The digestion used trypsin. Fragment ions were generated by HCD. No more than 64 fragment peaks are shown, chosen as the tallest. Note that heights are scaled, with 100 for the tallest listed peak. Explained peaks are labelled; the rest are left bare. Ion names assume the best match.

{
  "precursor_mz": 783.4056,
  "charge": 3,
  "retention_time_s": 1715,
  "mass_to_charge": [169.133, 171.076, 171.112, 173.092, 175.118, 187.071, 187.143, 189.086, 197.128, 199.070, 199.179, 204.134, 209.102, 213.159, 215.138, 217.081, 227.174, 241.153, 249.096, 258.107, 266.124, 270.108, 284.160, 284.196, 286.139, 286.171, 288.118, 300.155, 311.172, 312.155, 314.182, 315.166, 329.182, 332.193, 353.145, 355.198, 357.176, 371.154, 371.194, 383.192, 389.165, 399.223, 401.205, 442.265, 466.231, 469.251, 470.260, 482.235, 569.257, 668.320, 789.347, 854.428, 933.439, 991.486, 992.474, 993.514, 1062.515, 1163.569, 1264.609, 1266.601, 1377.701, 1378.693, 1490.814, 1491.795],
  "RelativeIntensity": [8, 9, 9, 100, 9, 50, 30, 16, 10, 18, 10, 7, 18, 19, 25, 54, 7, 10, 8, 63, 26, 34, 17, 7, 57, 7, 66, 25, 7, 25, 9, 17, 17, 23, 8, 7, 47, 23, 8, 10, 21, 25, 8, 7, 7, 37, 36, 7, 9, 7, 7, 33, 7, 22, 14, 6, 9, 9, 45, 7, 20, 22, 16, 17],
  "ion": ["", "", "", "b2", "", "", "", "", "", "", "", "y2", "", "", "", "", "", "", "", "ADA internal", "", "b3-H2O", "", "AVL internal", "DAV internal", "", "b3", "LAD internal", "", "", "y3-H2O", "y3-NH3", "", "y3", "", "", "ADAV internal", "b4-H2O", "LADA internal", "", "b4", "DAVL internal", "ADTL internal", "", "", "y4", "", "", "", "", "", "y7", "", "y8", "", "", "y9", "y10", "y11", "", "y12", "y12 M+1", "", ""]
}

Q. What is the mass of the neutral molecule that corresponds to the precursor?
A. 2347.195 Da, from (m/z − 1.00728) × 3.

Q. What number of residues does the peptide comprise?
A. 22 amino acid residues.

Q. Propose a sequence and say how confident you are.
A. TADTLADAVLITTAHAWQHQGK
Conf.: near certain, 99%

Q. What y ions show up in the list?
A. y2, y3, y4, y7, y8, y9, y10, y11 and y12.

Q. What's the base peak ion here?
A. At m/z 173.092: b2, corresponding to the first 2 residues (TA), charge 1+.

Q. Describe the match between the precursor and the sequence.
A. The error is +1.2 ppm relative to the theoretical m/z of 783.4046.